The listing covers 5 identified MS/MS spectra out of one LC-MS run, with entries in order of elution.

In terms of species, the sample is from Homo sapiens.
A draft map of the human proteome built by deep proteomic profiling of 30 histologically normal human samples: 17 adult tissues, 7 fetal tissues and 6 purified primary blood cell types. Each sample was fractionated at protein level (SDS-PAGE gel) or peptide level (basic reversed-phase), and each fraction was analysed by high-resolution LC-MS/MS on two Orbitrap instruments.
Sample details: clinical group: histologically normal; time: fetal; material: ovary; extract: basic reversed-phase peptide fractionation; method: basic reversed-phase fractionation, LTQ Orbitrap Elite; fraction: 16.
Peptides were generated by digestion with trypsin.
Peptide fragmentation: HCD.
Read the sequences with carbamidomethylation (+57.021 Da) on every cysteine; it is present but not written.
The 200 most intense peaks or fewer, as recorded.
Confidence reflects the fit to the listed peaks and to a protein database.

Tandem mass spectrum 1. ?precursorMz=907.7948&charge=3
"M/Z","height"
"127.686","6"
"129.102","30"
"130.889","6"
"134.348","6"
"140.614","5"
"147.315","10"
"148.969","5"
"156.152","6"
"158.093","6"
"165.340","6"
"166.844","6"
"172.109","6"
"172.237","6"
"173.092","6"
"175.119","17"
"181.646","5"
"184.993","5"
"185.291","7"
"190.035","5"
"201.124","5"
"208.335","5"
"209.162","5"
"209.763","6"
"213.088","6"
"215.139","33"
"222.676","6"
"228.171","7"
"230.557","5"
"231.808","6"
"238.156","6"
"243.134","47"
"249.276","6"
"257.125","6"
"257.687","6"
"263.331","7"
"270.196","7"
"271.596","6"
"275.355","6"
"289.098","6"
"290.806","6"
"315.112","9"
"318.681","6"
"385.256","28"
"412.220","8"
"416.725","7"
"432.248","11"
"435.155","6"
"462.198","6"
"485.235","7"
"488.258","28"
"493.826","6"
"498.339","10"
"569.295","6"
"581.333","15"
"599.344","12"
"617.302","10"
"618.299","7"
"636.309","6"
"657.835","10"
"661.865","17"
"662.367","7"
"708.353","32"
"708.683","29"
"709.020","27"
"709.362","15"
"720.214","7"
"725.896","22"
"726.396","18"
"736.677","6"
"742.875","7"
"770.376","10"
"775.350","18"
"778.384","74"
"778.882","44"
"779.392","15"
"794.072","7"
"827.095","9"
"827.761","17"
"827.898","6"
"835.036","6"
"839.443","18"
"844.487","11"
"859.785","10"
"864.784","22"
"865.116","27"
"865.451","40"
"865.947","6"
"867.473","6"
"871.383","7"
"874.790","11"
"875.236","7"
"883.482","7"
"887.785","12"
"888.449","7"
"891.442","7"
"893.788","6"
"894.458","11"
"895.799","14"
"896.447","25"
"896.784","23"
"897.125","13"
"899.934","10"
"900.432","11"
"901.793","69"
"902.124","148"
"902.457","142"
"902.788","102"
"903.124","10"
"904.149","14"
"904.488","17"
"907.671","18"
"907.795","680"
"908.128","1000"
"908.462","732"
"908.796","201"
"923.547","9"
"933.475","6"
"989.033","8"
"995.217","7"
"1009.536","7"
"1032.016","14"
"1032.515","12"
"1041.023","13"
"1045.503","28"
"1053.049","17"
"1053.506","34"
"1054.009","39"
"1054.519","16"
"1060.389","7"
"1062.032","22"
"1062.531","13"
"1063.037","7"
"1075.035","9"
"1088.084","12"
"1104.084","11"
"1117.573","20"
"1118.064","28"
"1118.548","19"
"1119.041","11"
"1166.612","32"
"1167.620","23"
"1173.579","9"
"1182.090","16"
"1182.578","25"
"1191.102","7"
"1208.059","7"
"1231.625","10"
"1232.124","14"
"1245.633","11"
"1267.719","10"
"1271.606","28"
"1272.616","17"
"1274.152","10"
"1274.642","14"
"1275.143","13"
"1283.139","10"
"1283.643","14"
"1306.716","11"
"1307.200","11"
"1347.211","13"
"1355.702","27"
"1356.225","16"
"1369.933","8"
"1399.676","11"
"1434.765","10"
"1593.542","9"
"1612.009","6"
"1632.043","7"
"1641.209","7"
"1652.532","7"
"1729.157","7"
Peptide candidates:
  ELVKEPARAGDRQPEWLEEQQGR (near certain)
Theoretical neutral mass: 2720.3630 Da
Cleavages seen: 13 of 22
Species: Homo sapiens
Peak identities: y1-NH3 = 158.093, y1 = 175.119, a2 = 215.139, int VK = 228.171, b2 = 243.134, int QQ = 257.125, y4 = 488.258, b5-H2O = 581.333, b5 = 599.344, y5 = 617.302, y5 isotope = 618.299, y10++ = 636.309, b12++ = 661.865, b12++ isotope = 662.367, b13++ = 725.896, b13++ isotope = 726.396, y12++ = 778.384, y12++ isotope = 778.882, y20+++ = 794.072, y21+++ = 827.095, y22+++ = 864.784, y22+++ isotope = 865.116, y22+++ 2nd isotope = 865.451, y15++ = 899.934, y15++ isotope = 900.432, p-H2O+++ = 901.793, p-NH3+++ = 902.124, p-NH3+++ isotope = 902.457, p-NH3+++ 2nd isotope = 902.788, p-NH3+++ 3rd isotope = 903.124, p+++ = 907.795, p+++ isotope = 908.128, p+++ 2nd isotope = 908.462, p+++ 3rd isotope = 908.796, b8 = 923.547, y8 = 1045.503, b18++ = 1053.049, y18-NH3++ = 1053.506, y18-NH3++ isotope = 1054.009, y18-NH3++ 2nd isotope = 1054.519, y18++ = 1062.032, y18++ isotope = 1062.531, y18++ 2nd isotope = 1063.037, b19++ = 1117.573, b11 = 1166.612, b11 isotope = 1167.620, y20-NH3++ = 1182.090, y21-NH3++ = 1231.625, y21-NH3++ isotope = 1232.124, b21++ = 1245.633, y10 = 1271.606, y10 isotope = 1272.616, b22++ = 1274.152, y11 = 1399.676

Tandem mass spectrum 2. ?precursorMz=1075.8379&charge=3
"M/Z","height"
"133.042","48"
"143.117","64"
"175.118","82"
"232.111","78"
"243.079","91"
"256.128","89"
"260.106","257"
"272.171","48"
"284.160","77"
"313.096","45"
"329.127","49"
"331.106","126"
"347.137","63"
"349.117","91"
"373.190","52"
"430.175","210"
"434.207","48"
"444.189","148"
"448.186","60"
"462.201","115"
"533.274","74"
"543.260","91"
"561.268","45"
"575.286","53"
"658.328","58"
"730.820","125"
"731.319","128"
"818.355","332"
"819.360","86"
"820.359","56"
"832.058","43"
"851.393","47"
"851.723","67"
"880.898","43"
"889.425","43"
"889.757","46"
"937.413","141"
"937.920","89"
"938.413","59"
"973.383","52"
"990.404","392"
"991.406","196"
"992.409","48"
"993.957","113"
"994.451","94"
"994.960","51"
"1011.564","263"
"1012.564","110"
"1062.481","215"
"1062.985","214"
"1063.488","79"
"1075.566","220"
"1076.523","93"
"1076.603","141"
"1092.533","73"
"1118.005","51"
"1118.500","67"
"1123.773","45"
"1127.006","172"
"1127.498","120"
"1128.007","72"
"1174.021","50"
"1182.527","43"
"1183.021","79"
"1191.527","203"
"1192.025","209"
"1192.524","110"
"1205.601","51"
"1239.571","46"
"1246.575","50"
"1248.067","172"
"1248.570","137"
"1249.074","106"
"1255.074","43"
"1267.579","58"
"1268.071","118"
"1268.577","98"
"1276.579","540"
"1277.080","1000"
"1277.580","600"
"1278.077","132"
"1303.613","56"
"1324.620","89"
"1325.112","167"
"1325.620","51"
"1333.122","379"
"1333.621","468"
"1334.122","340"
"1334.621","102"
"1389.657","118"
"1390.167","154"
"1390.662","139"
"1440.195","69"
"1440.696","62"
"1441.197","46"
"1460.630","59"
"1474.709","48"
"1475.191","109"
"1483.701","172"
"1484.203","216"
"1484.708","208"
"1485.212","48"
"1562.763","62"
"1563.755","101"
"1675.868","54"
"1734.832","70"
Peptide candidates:
  VCSTLLGLEEHLNALDRAAGDGDCGTTHSR (near certain)
Theoretical neutral mass: 3224.4939 Da
Cleavages seen: 16 of 29
Species: Homo sapiens
Peak identities: Imm-C(cam) = 133.042, y1 = 175.118, a2 = 232.111, b2 = 260.106, b3-H2O = 329.127, int CST-H2O = 331.106, b3 = 347.137, int CST = 349.117, b4-H2O = 430.175, b4 = 448.186, int CSTL = 462.201, a5 = 533.274, b5-H2O = 543.260, b5 = 561.268, y6 = 658.328, y14++ = 730.820, y14++ isotope = 731.319, y7 = 818.355, y7 isotope = 819.360, y7 2nd isotope = 820.359, y18++ = 937.413, y18++ isotope = 937.920, y9-NH3 = 973.383, y9 = 990.404, y9 isotope = 991.406, y9 2nd isotope = 992.409, y19++ = 993.957, y19++ isotope = 994.451, y19++ 2nd isotope = 994.960, y20++ = 1062.481, y20++ isotope = 1062.985, y20++ 2nd isotope = 1063.488, y21-H2O++ = 1118.005, y21-H2O++ isotope = 1118.500, y21++ = 1127.006, y21++ isotope = 1127.498, y21++ 2nd isotope = 1128.007, y22-H2O++ = 1182.527, y22-NH3++ = 1183.021, y22++ = 1191.527, y22++ isotope = 1192.025, y22++ 2nd isotope = 1192.524, y23++ = 1248.067, y23++ isotope = 1248.570, y23++ 2nd isotope = 1249.074, y24-H2O++ = 1267.579, y24-NH3++ = 1268.071, y24-NH3++ isotope = 1268.577, y24++ = 1276.579, y24++ isotope = 1277.080, y24++ 2nd isotope = 1277.580, y24++ 3rd isotope = 1278.077, y25++ = 1333.122, y25++ isotope = 1333.621, y25++ 2nd isotope = 1334.122, y25++ 3rd isotope = 1334.621, y26++ = 1389.657, y26++ isotope = 1390.167, y26++ 2nd isotope = 1390.662, y27++ = 1440.195, y27++ isotope = 1440.696, y27++ 2nd isotope = 1441.197, y14 = 1460.630, y28-H2O++ = 1474.709, y28-NH3++ = 1475.191, y28++ = 1483.701, y28++ isotope = 1484.203, y28++ 2nd isotope = 1484.708, y28++ 3rd isotope = 1485.212

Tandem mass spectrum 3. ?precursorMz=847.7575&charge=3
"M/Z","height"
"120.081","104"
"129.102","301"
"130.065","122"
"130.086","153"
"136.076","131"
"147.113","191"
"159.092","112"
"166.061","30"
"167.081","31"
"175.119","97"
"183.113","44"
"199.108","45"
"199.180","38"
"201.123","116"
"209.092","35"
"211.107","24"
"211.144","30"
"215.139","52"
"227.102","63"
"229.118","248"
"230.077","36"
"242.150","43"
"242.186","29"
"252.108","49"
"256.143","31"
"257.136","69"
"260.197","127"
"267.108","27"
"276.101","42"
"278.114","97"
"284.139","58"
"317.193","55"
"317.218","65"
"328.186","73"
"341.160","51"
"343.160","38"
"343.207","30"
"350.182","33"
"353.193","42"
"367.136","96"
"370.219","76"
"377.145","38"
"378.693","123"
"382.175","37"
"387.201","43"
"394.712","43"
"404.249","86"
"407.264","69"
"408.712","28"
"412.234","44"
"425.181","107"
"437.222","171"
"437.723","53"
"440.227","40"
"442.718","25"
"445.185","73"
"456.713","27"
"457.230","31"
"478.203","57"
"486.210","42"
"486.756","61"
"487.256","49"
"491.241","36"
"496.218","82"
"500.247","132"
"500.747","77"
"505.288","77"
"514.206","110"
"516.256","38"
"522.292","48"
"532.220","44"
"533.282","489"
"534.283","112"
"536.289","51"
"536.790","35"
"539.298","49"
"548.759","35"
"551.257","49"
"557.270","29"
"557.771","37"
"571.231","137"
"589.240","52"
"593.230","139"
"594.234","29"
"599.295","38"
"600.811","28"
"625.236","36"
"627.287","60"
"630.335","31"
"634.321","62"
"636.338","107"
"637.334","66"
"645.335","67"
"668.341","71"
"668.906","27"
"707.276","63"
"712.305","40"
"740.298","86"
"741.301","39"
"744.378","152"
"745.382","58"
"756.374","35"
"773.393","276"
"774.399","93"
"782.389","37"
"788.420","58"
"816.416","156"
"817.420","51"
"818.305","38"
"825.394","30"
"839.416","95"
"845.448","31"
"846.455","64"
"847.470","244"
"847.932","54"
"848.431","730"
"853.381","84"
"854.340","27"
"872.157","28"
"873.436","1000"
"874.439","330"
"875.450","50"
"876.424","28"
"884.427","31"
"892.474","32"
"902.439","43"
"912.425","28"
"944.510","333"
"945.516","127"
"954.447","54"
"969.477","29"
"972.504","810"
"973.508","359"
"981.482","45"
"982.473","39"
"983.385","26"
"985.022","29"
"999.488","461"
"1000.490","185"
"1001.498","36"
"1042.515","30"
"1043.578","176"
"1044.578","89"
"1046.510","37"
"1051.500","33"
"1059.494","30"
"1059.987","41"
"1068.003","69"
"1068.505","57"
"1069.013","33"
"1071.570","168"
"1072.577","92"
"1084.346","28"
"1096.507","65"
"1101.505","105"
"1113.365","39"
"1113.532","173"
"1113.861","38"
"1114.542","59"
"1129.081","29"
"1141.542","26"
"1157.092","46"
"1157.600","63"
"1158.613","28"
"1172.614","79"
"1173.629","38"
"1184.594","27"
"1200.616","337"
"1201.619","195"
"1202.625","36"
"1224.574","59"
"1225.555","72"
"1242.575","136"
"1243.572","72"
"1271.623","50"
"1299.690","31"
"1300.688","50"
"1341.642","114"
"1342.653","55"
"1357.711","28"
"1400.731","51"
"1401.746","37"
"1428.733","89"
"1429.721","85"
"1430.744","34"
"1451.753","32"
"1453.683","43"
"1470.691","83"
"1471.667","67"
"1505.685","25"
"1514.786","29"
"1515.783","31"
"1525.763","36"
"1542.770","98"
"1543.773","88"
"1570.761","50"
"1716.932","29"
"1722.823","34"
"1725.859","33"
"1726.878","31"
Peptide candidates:
  [Carbamyl]-GRLYPWGVVEVENPEHNDFLK (near certain)
Theoretical neutral mass: 2540.2448 Da
Cleavages seen: 19 of 20
Species: Homo sapiens
Peak identities: Imm-F = 120.081, y1-H2O = 129.102, y1-NH3 = 130.086, Imm-Y = 136.076, y1 = 147.113, Imm-W = 159.092, int PE-CO = 199.108, int VE-CO = 201.123, int PE-H2O = 209.092, int VE-H2O = 211.107, int PE = 227.102, int VE = 229.118, int ND = 230.077, y2-H2O = 242.186, int HN = 252.108, int PW-CO = 256.143, b2 = 257.136, y2 = 260.197, int EH = 267.108, int PW = 284.139, int VVE = 328.186, int PWG = 341.160, int VEN = 343.160, b3-NH3 = 353.193, int HND = 367.136, b3 = 370.219, int NDF = 377.145, y6++ = 387.201, y3 = 407.264, b6++ = 408.712, b7++ = 437.222, b7++ isotope = 437.723, int PWGV = 440.227, y7-H2O++ = 442.718, int VEVE = 457.230, int NPEH = 478.203, b8++ = 486.756, b8++ isotope = 487.256, y8-H2O++ = 491.241, y8++ = 500.247, y8++ isotope = 500.747, a4 = 505.288, int HNDF = 514.206, b4-NH3 = 516.256, y4 = 522.292, b4 = 533.282, b4 isotope = 534.283, b9++ = 536.289, b9++ isotope = 536.790, int PWGVV = 539.298, y9-NH3++ = 548.759, y9++ = 557.270, y9++ isotope = 557.771, int PEHND = 593.230, int PEHND isotope = 594.234, b10++ = 600.811, b5 = 630.335, y5 = 636.338, int PWGVVE = 668.341, int PEHNDF = 740.298, int PEHNDF isotope = 741.301, y6-NH3 = 756.374, y6 = 773.393, y6 isotope = 774.399, a6 = 788.420, b6 = 816.416, b6 isotope = 817.420, b7 = 873.436, b7 isotope = 874.439, b7 2nd isotope = 875.450, b15-NH3++ = 876.424, y7-H2O = 884.427, y7 = 902.439, a8 = 944.510, a8 isotope = 945.516, b8 = 972.504, b8 isotope = 973.508, y8-H2O = 981.482, y8 = 999.488, y8 isotope = 1000.490, y8 2nd isotope = 1001.498, a9 = 1043.578, a9 isotope = 1044.578, b18-NH3++ = 1059.494, b18-NH3++ isotope = 1059.987, b18++ = 1068.003, b18++ isotope = 1068.505, b18++ 2nd isotope = 1069.013, b9 = 1071.570, b9 isotope = 1072.577, y9-NH3 = 1096.507, y9 = 1113.532, y9 isotope = 1114.542, b19++ = 1141.542, a10 = 1172.614, b10 = 1200.616, b10 isotope = 1201.619, b10 2nd isotope = 1202.625, y10-H2O = 1224.574, y10-NH3 = 1225.555, y10 = 1242.575, y10 isotope = 1243.572, b11 = 1299.690, y11 = 1341.642, y11 isotope = 1342.653, a12 = 1400.731, a12 isotope = 1401.746, b12 = 1428.733, y12 = 1470.691, b13 = 1542.770, b13 isotope = 1543.773

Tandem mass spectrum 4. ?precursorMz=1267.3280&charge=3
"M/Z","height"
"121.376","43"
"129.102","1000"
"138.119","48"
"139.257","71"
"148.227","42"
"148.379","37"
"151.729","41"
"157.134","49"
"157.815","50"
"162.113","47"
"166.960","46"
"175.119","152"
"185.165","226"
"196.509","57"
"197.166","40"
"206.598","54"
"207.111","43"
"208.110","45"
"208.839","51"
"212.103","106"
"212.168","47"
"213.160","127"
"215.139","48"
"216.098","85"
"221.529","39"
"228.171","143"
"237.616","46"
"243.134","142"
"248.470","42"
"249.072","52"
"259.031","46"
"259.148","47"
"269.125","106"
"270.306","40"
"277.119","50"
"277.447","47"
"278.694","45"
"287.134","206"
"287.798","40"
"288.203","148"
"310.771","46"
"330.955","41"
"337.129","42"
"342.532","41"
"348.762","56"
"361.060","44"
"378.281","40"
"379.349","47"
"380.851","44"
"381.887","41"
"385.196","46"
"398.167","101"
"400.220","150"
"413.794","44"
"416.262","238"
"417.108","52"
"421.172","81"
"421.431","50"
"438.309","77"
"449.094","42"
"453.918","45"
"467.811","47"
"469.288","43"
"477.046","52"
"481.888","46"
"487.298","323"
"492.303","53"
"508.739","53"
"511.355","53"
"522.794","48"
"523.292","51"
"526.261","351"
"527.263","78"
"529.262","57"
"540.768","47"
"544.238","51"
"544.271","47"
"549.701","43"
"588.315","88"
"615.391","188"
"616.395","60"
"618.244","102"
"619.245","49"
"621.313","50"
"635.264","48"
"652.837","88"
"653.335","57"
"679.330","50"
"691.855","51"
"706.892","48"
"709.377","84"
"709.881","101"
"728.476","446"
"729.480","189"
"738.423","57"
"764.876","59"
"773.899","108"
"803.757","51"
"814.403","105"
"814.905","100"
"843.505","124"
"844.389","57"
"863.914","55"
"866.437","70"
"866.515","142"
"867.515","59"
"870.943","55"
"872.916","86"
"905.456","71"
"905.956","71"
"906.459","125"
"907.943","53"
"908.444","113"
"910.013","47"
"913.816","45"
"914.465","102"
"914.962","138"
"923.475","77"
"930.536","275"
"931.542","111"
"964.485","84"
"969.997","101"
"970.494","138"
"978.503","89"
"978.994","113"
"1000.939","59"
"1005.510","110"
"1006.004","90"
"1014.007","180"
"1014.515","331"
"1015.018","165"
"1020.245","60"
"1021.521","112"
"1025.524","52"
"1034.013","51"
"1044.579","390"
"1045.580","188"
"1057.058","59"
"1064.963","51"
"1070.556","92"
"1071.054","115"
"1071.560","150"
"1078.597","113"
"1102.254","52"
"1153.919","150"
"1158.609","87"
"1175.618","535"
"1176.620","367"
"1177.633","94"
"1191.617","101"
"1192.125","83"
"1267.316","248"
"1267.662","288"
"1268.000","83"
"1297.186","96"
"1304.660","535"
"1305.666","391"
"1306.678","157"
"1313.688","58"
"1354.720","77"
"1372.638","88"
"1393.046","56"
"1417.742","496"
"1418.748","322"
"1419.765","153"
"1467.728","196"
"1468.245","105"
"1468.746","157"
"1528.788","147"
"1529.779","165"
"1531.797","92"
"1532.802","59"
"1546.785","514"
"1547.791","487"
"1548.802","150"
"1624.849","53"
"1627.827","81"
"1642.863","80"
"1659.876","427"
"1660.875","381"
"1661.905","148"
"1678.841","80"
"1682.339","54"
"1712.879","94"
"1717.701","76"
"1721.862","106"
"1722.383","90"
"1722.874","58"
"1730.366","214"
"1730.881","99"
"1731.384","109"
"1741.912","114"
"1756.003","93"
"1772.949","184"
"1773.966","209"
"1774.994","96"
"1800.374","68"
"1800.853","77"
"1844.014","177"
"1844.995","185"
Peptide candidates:
  IVKPNGEKPDEFESGISQALLELEMNSDLKAQLR selected as M+1 (very likely)
Theoretical neutral mass: 3797.9510 Da
Cleavages seen: 26 of 33
Species: Homo sapiens
Peak identities: y1 = 175.119, a2 = 185.165, int PN = 212.103, b2 = 213.160, int LE-CO = 215.139, int SQ = 216.098, int VK = 228.171, int LE = 243.134, int PNG = 269.125, int EF = 277.119, int SQA = 287.134, y2 = 288.203, int PNGE = 398.167, int ISQA = 400.220, y3 = 416.262, int FESG = 421.172, b4 = 438.309, y4-H2O = 469.288, y4 = 487.298, y9++ = 522.794, y9++ isotope = 523.292, int PNGEK = 526.261, int PNGEK isotope = 527.263, y10++ = 588.315, y5 = 615.391, y5 isotope = 616.395, int PDEFE = 618.244, int PDEFE isotope = 619.245, y11++ = 652.837, y11++ isotope = 653.335, y12++ = 709.377, y12++ isotope = 709.881, y6 = 728.476, y6 isotope = 729.480, b7 = 738.423, y13++ = 773.899, b15++ = 814.403, b15++ isotope = 814.905, y7 = 843.505, b8 = 866.515, b8 isotope = 867.515, b16++ = 870.943, b17-H2O++ = 905.456, b17-H2O++ isotope = 905.956, b17-H2O++ 2nd isotope = 906.459, b17++ = 914.465, b17++ isotope = 914.962, y8 = 930.536, y8 isotope = 931.542, b18++ = 978.503, b19-NH3++ = 1005.510, b19-NH3++ isotope = 1006.004, b19++ = 1014.007, b19++ isotope = 1014.515, b19++ 2nd isotope = 1015.018, y18-NH3++ = 1021.521, y9 = 1044.579, y9 isotope = 1045.580, b20++ = 1070.556, b20++ isotope = 1071.054, b20++ 2nd isotope = 1071.560, b10 = 1078.597, y21++ = 1158.609, y10 = 1175.618, y10 isotope = 1176.620, y10 2nd isotope = 1177.633, b22++ = 1191.617, b22++ isotope = 1192.125, y11 = 1304.660, y11 isotope = 1305.666, y11 2nd isotope = 1306.678, b12 = 1354.720, y12 = 1417.742, y12 isotope = 1418.748, y13-H2O = 1528.788, y13-NH3 = 1529.779, y13 = 1546.785, y13 isotope = 1547.791, y13 2nd isotope = 1548.802, b15 = 1627.827, y14-NH3 = 1642.863, y14 = 1659.876, y14 isotope = 1660.875, y15 = 1772.949, y15 isotope = 1773.966, y16 = 1844.014

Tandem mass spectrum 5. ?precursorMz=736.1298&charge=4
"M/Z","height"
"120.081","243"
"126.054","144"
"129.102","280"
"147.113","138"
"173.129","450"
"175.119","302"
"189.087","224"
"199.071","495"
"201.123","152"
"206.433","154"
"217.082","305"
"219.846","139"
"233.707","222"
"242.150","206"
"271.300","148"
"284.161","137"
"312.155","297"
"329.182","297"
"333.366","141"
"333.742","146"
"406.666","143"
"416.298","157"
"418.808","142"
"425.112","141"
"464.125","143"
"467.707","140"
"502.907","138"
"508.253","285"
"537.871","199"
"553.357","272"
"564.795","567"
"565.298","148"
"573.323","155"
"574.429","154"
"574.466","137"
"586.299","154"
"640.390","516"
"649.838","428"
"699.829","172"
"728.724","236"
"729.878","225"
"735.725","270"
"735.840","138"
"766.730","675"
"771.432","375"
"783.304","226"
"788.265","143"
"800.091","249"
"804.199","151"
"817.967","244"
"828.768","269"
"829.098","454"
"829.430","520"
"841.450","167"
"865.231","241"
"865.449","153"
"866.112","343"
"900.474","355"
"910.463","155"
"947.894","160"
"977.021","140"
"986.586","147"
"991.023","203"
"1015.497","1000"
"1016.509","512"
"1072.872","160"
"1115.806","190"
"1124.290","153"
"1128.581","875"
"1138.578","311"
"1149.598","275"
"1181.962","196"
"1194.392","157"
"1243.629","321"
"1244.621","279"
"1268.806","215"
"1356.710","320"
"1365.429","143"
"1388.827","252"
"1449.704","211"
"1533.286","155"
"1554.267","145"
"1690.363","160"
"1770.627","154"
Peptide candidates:
  ESLQSVDVLREEVSEILDEMSHKLR (very likely)
Theoretical neutral mass: 2940.4863 Da
Cleavages seen: 11 of 24
Species: Homo sapiens
Peak identities: y1 = 175.119, a2 = 189.087, b2-H2O = 199.071, b2 = 217.082, b3-H2O = 312.155, int SLQ = 329.182, y3 = 416.298, y8++ = 508.253, y4 = 553.357, y9++ = 564.795, y9++ isotope = 565.298, y5 = 640.390, y19+++ = 766.730, y6 = 771.432, y21+++ = 828.768, y21+++ isotope = 829.098, y21+++ 2nd isotope = 829.430, y7 = 900.474, y8 = 1015.497, y9 = 1128.581, y19++ = 1149.598